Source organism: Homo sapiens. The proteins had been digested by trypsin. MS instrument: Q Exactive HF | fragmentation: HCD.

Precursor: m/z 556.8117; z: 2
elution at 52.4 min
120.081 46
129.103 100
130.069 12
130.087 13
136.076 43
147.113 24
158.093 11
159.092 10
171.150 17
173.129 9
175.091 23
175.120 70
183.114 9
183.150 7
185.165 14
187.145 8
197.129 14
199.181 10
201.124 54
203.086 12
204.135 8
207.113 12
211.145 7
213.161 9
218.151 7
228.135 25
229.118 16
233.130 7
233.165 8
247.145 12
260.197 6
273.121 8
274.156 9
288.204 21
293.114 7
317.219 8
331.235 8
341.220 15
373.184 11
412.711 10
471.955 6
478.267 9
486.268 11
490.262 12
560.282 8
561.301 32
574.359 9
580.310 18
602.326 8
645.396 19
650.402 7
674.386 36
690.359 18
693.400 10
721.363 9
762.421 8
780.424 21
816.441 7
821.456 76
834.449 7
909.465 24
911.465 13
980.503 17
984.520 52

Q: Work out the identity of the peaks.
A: 120.081 [Imm-F]; 136.076 [Imm-Y]; 158.093 [y1-NH3]; 175.120 [y1]; 273.121 [y2-NH3]; 274.156 [b2-H2O]; 490.262 [y4]; 561.301 [y5]; 674.386 [y6]; 821.456 [y7]; 984.520 [y8]

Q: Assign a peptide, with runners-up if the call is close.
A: KYFLASLDR (confidence 0.99)

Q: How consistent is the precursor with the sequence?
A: The calculated value is m/z 556.8086, and the resulting error is +5.6 ppm.

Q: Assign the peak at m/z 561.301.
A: Assignment for m/z 561.301: y5, i.e. the last 5 residues (ASLDR), charge 1+.